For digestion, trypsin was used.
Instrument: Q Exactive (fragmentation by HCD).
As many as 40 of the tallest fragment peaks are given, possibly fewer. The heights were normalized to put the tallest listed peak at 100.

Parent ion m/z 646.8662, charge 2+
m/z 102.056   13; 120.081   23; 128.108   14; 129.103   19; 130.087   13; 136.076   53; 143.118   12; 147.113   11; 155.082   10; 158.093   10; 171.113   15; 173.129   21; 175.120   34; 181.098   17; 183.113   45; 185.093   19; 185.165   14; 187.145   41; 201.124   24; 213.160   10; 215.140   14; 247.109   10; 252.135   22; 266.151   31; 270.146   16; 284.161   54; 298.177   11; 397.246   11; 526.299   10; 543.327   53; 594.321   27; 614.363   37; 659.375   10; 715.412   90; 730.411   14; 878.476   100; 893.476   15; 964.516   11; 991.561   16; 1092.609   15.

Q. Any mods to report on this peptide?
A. No modifications to list.

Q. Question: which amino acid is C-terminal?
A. R, that is, arginine.

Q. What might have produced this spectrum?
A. VTTLYTAPTAVR - confident

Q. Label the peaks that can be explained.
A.
878.476: y8
715.412: y7
284.161: b3-H2O
136.076: imm. Y
543.327: y5
183.113: b2-H2O
187.145: internal TL-CO
614.363: y6
175.120: y1
201.124: b2
252.135: internal TAP-H2O
173.129: a2
270.146: internal TAP
991.561: y9
1092.609: y10
171.113: internal AV
215.140: internal TL
143.118: internal AV-CO
397.246: b4-H2O
158.093: y1-NH3
526.299: y5-NH3

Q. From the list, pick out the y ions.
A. y1, y5, y6, y7, y8, y9 and y10.

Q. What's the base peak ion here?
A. m/z 878.476 is labelled y8, which refers to the last 8 residues (YTAPTAVR), charge 1+.

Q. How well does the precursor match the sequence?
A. The theoretical m/z is 646.8641, which gives an error of +3.3 ppm.